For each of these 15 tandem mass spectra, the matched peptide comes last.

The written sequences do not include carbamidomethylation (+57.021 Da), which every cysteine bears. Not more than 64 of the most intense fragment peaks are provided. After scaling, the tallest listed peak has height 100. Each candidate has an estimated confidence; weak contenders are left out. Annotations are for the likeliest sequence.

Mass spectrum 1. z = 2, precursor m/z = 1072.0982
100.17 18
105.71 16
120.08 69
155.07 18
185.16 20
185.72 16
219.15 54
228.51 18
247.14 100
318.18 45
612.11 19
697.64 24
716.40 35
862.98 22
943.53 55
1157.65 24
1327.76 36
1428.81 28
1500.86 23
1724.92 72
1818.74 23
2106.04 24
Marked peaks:
imm. F	120.08
a2	219.15
b2	247.14
b3	318.18
y7	716.40
y18++	862.98
y9	943.53
y11	1157.65
y13	1327.76
y14	1428.81
y18	1724.92
Peptide matches:
1. FVATPGAATGLTLQVQGATLAR (strong)
Mods: none; Calculated mass: 2142.1797 Da; Observed mass: 2142.182 Da

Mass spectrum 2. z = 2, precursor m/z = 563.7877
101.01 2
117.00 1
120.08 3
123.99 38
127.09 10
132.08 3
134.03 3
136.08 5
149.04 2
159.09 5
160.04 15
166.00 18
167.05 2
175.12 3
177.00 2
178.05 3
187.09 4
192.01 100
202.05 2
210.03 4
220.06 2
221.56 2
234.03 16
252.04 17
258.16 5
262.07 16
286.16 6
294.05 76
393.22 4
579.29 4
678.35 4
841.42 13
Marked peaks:
imm. F	120.08
imm. Y	136.08
imm. W	159.09
y1	175.12
a2	258.16
b2	286.16
y3	393.22
y5	579.29
y7	841.42
Peptide matches:
1. VWYVADAFR (strong)
Mods: none; Calculated mass: 1125.5607 Da; Observed mass: 1125.561 Da

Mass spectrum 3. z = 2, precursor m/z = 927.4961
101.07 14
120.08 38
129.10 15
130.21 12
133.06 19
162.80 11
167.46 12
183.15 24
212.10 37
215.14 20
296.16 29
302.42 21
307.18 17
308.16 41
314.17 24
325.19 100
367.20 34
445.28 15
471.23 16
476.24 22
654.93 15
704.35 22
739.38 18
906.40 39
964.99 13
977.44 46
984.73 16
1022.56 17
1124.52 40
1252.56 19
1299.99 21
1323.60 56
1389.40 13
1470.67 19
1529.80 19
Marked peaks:
imm. Q	101.07
y1-H2O	129.10
b2	212.10
b3-H2O	307.18
b3-NH3	308.16
b3	325.19
y4	445.28
y6	739.38
y14	1529.80
Peptide matches:
1. NPIYSTGVGLLMYGLQK (strong)
Mods: none; Calculated mass: 1852.9757 Da; Observed mass: 1852.978 Da

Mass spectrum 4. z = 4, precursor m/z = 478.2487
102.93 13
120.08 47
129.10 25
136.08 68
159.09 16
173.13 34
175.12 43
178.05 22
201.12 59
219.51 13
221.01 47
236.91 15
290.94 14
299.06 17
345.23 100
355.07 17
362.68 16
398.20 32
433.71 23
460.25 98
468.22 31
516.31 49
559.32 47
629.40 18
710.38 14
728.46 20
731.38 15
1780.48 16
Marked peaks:
b2-NH3++	120.08
internal SL-CO	173.13
y1	175.12
internal SL	201.12
y3	345.23
b7++	398.20
b8++	433.71
y4	460.25
b9-H2O++	468.22
y5	559.32
Peptide matches:
1. RVDTHDAASLDGLVDGIR (strong)
Mods: none; Calculated mass: 1908.9654 Da; Observed mass: 1908.966 Da

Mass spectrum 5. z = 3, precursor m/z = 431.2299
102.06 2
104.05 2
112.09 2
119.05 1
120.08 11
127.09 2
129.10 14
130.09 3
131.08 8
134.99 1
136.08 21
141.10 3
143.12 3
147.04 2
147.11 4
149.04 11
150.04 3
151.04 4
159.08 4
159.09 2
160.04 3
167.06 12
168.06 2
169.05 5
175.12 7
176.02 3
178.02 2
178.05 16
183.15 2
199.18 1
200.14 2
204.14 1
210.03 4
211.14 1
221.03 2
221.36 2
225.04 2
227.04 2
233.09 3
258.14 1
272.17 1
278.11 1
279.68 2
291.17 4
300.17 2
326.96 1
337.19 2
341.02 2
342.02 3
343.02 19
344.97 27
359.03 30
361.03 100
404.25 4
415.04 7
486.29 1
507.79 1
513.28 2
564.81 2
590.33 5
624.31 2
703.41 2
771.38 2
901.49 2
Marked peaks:
imm. R-NH3	112.09
imm. Y	136.08
y1	175.12
b2	278.11
y4++	279.68
y5++	337.19
y8++	507.79
y9++	564.81
y6-NH3	771.38
y7	901.49
Peptide matches:
1. YNLLDDNLRR (strong)
Mods: none; Calculated mass: 1290.6680 Da; Observed mass: 1290.668 Da

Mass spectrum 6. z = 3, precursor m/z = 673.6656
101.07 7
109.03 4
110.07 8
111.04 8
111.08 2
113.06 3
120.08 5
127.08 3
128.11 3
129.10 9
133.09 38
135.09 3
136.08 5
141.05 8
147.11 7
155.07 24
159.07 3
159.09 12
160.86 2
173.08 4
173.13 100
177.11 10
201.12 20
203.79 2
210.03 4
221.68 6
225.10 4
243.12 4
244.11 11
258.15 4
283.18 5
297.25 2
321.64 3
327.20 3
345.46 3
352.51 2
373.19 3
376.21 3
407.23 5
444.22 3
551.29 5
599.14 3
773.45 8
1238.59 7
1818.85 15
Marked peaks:
imm. Q	101.07
imm. H	110.07
y1-H2O	129.10
imm. Y	136.08
y1	147.11
imm. W	159.09
a2	173.13
b2	201.12
internal SH	225.10
internal GW	244.11
b3	258.15
y3	407.23
b4	444.22
y5	551.29
y10	1238.59
y15	1818.85
Peptide matches:
1. TVGWISHWQEMLSGPYK (strong)
Mods: none; Calculated mass: 2017.9720 Da; Observed mass: 2017.975 Da

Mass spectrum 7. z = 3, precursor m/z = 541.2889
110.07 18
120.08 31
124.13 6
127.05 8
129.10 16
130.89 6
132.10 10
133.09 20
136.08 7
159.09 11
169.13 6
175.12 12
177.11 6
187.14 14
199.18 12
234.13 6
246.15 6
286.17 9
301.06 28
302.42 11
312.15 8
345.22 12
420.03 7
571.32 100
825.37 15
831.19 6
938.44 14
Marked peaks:
imm. H	110.07
imm. W	159.09
y1	175.12
y5++	286.17
y3	345.22
y5	571.32
b7	825.37
b8	938.44
Peptide matches:
1. WALHEMGLIPEGIR (strong)
Mods: none; Calculated mass: 1620.8446 Da; Observed mass: 1620.845 Da

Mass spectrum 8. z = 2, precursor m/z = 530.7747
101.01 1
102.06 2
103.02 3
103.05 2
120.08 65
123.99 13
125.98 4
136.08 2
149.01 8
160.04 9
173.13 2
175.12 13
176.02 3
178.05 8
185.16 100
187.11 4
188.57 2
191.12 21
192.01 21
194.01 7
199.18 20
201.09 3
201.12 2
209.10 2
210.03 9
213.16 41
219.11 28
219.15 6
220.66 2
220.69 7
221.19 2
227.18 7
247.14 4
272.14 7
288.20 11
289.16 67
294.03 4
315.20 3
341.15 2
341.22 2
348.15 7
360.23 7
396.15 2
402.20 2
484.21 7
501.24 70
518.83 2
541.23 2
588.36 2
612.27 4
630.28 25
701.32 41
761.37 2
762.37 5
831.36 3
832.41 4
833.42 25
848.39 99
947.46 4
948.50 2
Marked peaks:
imm. E	102.06
imm. F	120.08
y1	175.12
a2	185.16
internal FA-CO	191.12
internal AE	201.09
b2	213.16
internal FA	219.11
internal VF-CO	219.15
internal VF	247.14
y2-NH3	272.14
y2	289.16
internal FAE	348.15
b3	360.23
y4-NH3	484.21
y4	501.24
y5-H2O	612.27
y5	630.28
y6	701.32
y7-NH3	831.36
y7	848.39
y8	947.46
Peptide matches:
1. LVFAEPDNR (very strong)
Mods: none; Calculated mass: 1059.5349 Da; Observed mass: 1059.535 Da

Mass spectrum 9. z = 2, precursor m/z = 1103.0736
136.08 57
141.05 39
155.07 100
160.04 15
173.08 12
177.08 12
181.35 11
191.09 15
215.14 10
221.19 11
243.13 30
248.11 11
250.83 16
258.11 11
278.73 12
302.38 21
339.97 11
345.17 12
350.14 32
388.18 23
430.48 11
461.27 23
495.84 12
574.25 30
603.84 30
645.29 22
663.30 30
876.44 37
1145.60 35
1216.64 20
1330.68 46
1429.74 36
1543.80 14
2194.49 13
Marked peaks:
imm. Y	136.08
a2	215.14
b2	243.13
internal EQ	258.11
y3-NH3	345.17
internal YAD	350.14
b3-H2O	388.18
y4	461.27
b5-H2O	574.25
b6-H2O	645.29
b6	663.30
y8	876.44
y11	1145.60
b12	1216.64
y13	1330.68
Peptide matches:
1. ELYADALVNAGVLSAEQVQSK (strong)
Mods: none; Calculated mass: 2204.1325 Da; Observed mass: 2204.133 Da

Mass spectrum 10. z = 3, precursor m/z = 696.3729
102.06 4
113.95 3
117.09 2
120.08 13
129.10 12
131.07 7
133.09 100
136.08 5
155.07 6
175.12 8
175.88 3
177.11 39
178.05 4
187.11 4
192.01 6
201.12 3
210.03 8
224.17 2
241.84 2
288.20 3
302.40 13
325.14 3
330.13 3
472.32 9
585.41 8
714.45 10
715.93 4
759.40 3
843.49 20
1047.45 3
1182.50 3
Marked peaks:
imm. E	102.06
y1	175.12
b2	201.12
y2	288.20
internal VDD	330.13
y4	472.32
y5	585.41
y6	714.45
b7	759.40
y7	843.49
Peptide matches:
1. VTKGEMLGVDDVEEILAIR (strong)
Mods: none; Calculated mass: 2086.0980 Da; Observed mass: 2086.097 Da

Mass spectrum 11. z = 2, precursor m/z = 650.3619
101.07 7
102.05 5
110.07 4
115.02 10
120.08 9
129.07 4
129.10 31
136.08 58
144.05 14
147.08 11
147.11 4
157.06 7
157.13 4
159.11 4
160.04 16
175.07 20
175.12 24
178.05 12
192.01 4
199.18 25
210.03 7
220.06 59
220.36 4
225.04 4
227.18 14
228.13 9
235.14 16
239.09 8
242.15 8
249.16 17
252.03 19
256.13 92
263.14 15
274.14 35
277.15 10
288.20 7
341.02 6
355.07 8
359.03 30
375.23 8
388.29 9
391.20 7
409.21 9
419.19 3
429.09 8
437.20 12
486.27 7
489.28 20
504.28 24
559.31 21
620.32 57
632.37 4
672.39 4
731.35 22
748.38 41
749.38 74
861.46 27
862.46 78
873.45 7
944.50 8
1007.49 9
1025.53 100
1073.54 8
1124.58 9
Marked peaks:
imm. E	102.05
y1-H2O	129.10
y1	147.11
a2	199.18
b2	227.18
y5	559.31
y6	672.39
y10	944.50
y11	1073.54
Peptide matches:
1. LLEAGGSLPLSDK (strong)
Mods: none; Calculated mass: 1298.7082 Da; Observed mass: 1298.709 Da

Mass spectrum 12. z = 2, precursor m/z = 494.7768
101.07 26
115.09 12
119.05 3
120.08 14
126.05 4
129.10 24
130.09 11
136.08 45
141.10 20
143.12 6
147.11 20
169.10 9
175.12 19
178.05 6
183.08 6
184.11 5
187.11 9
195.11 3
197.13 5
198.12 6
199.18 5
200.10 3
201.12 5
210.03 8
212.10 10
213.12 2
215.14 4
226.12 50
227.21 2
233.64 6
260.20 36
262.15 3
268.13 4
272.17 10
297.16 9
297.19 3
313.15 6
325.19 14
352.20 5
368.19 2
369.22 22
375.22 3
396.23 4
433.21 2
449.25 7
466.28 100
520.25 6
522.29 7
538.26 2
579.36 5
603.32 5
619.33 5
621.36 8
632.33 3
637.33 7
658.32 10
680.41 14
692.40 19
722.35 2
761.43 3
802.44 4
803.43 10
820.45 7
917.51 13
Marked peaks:
imm. Q	101.07
imm. F	120.08
y1-H2O	129.10
y1-NH3	130.09
a2	141.10
y1	147.11
b2	169.10
y2	260.20
b3	297.16
b4	368.19
y3	375.22
internal PQAV	396.23
internal AVFD	433.21
b5-H2O	449.25
y4	522.29
y5	621.36
internal PQAVFD	658.32
y6	692.40
y7-H2O	802.44
y7-NH3	803.43
y7	820.45
y8	917.51
Peptide matches:
1. APQAVFDLK (very strong)
Mods: none; Calculated mass: 987.5389 Da; Observed mass: 987.539 Da

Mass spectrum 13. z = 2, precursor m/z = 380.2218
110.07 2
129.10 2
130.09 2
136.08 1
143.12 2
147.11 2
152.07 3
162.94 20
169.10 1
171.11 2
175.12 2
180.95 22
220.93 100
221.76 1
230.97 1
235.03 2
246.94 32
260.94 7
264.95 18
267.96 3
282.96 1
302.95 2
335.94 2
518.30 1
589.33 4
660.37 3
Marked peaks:
a2	143.12
b2	171.11
y1	175.12
y4	518.30
y5	589.33
y6	660.37
Peptide matches:
1. VAAITER (strong)
Mods: none; Calculated mass: 758.4287 Da; Observed mass: 758.429 Da

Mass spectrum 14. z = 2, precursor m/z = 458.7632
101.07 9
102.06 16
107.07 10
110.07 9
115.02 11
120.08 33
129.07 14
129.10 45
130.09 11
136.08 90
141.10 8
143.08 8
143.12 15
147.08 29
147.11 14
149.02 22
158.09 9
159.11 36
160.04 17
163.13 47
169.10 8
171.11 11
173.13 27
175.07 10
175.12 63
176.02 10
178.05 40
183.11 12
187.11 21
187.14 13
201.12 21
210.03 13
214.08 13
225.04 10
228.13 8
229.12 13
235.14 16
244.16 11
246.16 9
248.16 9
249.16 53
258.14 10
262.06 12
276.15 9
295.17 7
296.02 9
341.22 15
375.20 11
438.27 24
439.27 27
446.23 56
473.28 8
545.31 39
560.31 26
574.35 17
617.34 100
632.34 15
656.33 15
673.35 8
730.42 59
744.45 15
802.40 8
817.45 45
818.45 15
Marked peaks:
y1-NH3	158.09
a2	159.11
b2-H2O	169.10
y1	175.12
b2	187.11
y2	246.16
internal SLG	258.14
y4	473.28
y5	560.31
y6	617.34
y7	730.42
y8	817.45
Peptide matches:
1. VSLGSNLAR (very strong)
Mods: none; Calculated mass: 915.5138 Da; Observed mass: 915.512 Da

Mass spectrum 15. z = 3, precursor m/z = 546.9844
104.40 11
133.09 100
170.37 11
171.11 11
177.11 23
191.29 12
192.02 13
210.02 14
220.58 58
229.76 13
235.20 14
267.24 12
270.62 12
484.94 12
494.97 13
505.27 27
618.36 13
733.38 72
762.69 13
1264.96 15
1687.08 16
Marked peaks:
b2	171.11
y5	505.27
y6	618.36
y7	733.38
Peptide matches:
1. LGAPELILVDLTSAAR (strong)
Mods: none; Calculated mass: 1637.9352 Da; Observed mass: 1637.931 Da

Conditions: Protease used: trypsin. Mass spectrometer: Orbitrap Fusion. Processing: isotope clusters collapsed and converted to charge 1; other peaks left as measured.